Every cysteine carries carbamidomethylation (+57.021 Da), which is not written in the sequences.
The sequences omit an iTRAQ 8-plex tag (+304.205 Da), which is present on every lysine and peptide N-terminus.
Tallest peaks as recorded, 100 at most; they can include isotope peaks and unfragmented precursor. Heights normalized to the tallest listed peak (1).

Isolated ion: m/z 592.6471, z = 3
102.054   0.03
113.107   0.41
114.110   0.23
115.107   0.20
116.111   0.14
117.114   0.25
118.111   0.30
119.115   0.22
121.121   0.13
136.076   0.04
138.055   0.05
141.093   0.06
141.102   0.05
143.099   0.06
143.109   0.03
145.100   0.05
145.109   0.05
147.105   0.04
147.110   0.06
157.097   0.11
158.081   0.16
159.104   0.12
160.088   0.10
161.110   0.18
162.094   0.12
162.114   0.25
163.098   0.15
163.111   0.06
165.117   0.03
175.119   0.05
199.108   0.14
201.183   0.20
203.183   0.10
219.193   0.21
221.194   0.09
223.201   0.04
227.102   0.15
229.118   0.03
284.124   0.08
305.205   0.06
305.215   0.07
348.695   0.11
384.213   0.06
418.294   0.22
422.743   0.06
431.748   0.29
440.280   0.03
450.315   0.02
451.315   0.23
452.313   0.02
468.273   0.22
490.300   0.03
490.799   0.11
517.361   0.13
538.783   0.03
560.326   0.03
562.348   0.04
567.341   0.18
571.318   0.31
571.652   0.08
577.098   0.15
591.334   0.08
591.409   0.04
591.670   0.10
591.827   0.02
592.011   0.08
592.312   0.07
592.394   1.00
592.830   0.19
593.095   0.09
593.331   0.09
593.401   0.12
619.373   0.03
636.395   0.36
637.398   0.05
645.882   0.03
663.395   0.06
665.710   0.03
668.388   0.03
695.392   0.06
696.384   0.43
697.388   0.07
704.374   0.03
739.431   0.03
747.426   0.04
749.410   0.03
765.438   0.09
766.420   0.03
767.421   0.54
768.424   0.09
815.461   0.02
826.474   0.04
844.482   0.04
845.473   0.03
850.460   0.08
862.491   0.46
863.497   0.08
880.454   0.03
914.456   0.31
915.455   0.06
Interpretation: YVEAM[+15.9949]PEGQK (confident)
Matched intensity: 55%; Backbone bonds with an ion: 8 of 9; Neutral mass: 1774.919 Da
Fragment annotation:
y1: 451.315
y3: 636.395
y4: 765.438
y5: 862.491
y5^2: 431.748
b1: 468.273
b2: 567.341
b3: 696.384
b4: 767.421
b5: 914.456
y2-NH3: 562.348
y3-NH3: 619.373
y4-H2O: 747.426
y5-H2O: 844.482
y5-H2O^2: 422.743
b4-H2O: 749.410
b5-CH4SO: 850.460
a1: 440.280
a3: 668.388
a4: 739.431
prec-CH4SO^3: 571.318
internal PE-CO: 199.108
internal PE: 227.102
internal VE: 229.118
internal PEG: 284.124
Imm-E: 102.054
Imm-Y: 136.076
intact tag: 305.215
reporter ion: 113.107
reporter ion: 114.110
reporter ion: 115.107
reporter ion: 116.111
reporter ion: 117.114
reporter ion: 118.111
reporter ion: 119.115
reporter ion: 121.121
y1 iso1: 452.313
prec-CH4SO^3 iso1: 571.652
y3 iso1: 637.398
b3 iso1: 697.388
b4 iso1: 768.424
y5-H2O iso1: 845.473
y5 iso1: 863.497
b5 iso1: 915.455

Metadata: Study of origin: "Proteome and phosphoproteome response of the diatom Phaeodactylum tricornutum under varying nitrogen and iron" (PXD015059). The sample material stems from Phaeodactylum tricornutum. Conditions of this sample: material: cells; fraction: fraction 3. MS/MS acquired on LTQ Orbitrap Velos.